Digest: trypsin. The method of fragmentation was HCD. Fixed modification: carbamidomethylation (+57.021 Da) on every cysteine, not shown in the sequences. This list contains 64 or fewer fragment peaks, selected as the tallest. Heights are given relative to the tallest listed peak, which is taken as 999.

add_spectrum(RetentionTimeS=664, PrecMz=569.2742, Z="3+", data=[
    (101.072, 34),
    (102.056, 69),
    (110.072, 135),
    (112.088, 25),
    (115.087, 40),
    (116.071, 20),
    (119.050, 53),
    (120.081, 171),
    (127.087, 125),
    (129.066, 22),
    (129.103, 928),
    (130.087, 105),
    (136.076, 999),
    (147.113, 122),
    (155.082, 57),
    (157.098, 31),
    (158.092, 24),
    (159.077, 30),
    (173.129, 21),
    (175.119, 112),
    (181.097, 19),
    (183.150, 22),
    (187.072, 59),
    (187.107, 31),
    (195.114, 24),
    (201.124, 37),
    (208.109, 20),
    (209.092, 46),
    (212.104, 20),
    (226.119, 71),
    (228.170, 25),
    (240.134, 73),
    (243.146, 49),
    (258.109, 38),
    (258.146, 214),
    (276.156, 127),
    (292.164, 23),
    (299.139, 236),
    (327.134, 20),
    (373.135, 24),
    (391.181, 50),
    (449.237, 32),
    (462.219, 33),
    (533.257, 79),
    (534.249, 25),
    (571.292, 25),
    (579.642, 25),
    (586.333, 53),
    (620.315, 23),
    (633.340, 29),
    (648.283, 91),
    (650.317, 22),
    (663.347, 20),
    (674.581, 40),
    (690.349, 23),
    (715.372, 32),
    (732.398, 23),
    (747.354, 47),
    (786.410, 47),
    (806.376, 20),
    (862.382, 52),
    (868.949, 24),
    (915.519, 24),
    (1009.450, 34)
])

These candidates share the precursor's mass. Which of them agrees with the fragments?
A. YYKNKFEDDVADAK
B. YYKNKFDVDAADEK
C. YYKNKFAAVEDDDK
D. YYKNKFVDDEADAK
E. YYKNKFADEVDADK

Option B: YYKNKFDVDAADEK. Ion matches (b and y): 5 for A, 11 for B, 5 for C, 7 for D and 5 for E.

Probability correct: 99%
Peak annotations:
102.06  immonium E
120.08  immonium F
129.10  y1-H2O
130.09  y1-NH3
136.08  immonium Y
147.11  y1
159.08  DA-CO internal
187.07  DA internal
243.15  KN internal
258.11  DAA internal
258.15  y2-H2O
276.16  y2
292.16  YK internal
299.14  a2
327.13  b2
373.14  DAAD internal
391.18  y3
462.22  y4
533.26  y5
648.28  y6
690.35  y12++
747.35  y7
862.38  y8
1009.45  y9